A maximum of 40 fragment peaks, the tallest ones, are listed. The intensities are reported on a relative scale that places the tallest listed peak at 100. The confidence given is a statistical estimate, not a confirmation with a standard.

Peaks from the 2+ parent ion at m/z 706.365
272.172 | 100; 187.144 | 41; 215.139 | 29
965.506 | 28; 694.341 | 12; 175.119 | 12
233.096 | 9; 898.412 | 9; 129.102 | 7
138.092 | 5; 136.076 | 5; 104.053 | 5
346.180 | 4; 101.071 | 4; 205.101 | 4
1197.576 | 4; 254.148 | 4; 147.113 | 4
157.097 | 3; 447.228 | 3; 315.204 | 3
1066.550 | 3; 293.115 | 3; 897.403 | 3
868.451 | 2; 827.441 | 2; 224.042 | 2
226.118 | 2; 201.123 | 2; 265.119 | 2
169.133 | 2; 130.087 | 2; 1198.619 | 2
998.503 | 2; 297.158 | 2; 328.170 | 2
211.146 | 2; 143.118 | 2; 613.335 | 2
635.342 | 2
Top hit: TIMTPGPVEVDPR 0.99
Modified residues: none | Monoisotopic mass: 1410.7177 Da | Bond coverage: 6 of 12 | From protein: (S)-ureidoglycine--glyoxylate transaminase (pucG, O32148) | Measured neutral mass: 1410.715 Da | Order not shown by the fragments: T1-I2, G6-D11
Annotation:
y2+	272.172
a2+	187.144
b2+	215.139
y9+	965.506
y1+	175.119
int MT	233.096
immonium M	104.053
b3+	346.180
int MT-CO	205.101
b4+	447.228
y10+	1066.550
y8+	868.451
b3-H2O+	328.170

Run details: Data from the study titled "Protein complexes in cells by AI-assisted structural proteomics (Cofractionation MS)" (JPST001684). organism=Bacillus subtilis subsp. subtilis str. 168. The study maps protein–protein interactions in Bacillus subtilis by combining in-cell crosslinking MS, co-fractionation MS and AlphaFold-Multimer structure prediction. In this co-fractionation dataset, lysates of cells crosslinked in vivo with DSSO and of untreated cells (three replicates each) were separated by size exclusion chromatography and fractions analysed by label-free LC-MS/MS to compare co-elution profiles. Experimental condition: strain: 168. The peptides result from digestion with trypsin. Run on Q Exactive.